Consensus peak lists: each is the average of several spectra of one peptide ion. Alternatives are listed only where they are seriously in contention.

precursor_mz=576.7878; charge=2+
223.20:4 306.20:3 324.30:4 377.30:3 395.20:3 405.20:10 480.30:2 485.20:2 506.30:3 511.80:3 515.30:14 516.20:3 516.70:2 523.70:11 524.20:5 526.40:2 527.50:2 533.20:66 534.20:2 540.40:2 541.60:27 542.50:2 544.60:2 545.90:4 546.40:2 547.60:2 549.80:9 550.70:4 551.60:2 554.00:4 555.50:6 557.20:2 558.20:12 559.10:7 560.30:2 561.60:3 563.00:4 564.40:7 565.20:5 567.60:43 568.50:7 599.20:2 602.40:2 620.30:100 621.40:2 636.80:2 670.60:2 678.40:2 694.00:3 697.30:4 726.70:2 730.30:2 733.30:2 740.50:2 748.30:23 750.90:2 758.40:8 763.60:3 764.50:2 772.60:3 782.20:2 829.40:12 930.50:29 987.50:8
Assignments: [(223.20, "y2 +GF"), (324.30, "y3 +T"), (395.20, "y4 +A"), (620.30, "y6 +PQ"), (748.30, "y7 +Q"), (405.20, "b4"), (533.20, "b5 +Q"), (758.40, "b7 +PQ"), (829.40, "b8 +A"), (930.50, "b9 +T"), (987.50, "b10 +G"), (506.30, "y5-NH3"), (515.30, "b5-H2O"), (567.60, "p-H2O++"), (534.20, "b5 M+1"), (621.40, "y6 M+1")]
What it could be:
* TGFVQPQATGF [very strong]
Formula: C53H77N13O16
Bonds covered: 6 of 10
Protein's organism: Schizosaccharomyces pombe
Stretches of unproven order: T1-V4, P6-Q7

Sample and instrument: The sample material stems from Schizosaccharomyces pombe. Method used for fragmentation: CID. Expect fragment mass errors of up to 0.5 m/z.